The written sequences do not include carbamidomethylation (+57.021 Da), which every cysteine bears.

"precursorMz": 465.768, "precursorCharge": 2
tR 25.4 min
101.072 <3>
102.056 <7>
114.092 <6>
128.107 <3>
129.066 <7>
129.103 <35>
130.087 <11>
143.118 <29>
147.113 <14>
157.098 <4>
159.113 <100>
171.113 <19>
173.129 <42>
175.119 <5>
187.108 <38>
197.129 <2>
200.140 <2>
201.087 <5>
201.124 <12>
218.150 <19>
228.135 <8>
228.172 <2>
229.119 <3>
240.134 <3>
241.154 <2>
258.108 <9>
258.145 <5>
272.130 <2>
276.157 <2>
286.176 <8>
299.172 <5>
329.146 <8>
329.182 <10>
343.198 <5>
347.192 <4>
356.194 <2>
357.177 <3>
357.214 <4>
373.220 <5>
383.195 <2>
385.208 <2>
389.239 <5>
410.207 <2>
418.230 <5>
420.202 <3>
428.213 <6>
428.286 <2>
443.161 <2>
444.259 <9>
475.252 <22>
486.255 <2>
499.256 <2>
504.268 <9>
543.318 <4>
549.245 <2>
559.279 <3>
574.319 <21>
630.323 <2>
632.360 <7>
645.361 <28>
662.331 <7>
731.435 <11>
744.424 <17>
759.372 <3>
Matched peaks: y1 +K at 147.113 | y2 +A at 218.150 | y3 +E at 347.192 | y4 +A at 418.230 | y5 +G at 475.252 | y6 +V at 574.319 | y7 +A at 645.361 | y8 +V at 744.424 | b2 +SV at 187.108 | b3 +V at 286.176 | b4 +A at 357.214 | y1-18 at 129.103 | y1-17 at 130.087 | y2-18 at 200.140 | y2-17 at 201.124 | y3-18 at 329.182 | a2 at 159.113 | internal-GA-28 at 101.072 | internal-GA at 129.066 | internal-VA-28 at 143.118 | internal-VG at 157.098 | internal-VA at 171.113 | internal-AE at 201.087 | internal-AVG at 228.135 | internal-GAE at 258.108 | internal-AVGA at 299.172 | internal-GAEA at 329.146 | internal-VGAE at 357.177 | immonium E at 102.056
Interpretation: SVVAVGAEAK (almost certain)
Elemental formula: C40H71N11O14
Monoisotopic mass: 929.5182 Da
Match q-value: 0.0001
Residues the ladder does not order: S1-V2

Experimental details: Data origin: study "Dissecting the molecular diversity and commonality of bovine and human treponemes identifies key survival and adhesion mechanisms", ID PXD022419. Sample conditions: organism: Treponema sp. T19; material: cell pellet. Proteins were digested with trypsin. The measurements were made on Q Exactive.